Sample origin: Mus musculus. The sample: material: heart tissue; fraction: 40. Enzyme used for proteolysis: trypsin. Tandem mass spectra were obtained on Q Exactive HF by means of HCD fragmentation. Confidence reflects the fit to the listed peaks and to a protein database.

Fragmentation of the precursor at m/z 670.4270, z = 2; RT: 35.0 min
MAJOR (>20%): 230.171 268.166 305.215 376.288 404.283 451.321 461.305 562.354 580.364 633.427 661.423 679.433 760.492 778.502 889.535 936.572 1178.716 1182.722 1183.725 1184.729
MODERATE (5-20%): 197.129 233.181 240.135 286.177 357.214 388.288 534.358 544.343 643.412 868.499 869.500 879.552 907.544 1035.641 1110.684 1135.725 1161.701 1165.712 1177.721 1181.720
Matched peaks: {"cleaved tag": 305.22, "int. GTVV": 357.21, "a1": 376.29, "b1": 404.28, "y1": 451.32, "b2": 461.31, "a3": 534.36, "b3-H2O": 544.34, "b3": 562.35, "y2": 580.36, "a4": 633.43, "b4-H2O": 643.41, "b4": 661.42, "y3": 679.43, "b5": 760.49, "y4": 778.50, "y5": 879.55, "b6": 889.54, "y6": 936.57}
Suggested sequence: (tmtpro)-VGTVVEK(tmtpro)
P(correct): 99%
Mods: a TMTpro tag on the N-terminus and a TMTpro tag on K7
Protein: Bis(5'-adenosyl)-triphosphatase (Fhit, O89106)
Position in protein: 65-71
Taxon: Mus musculus
Order taken from the database: none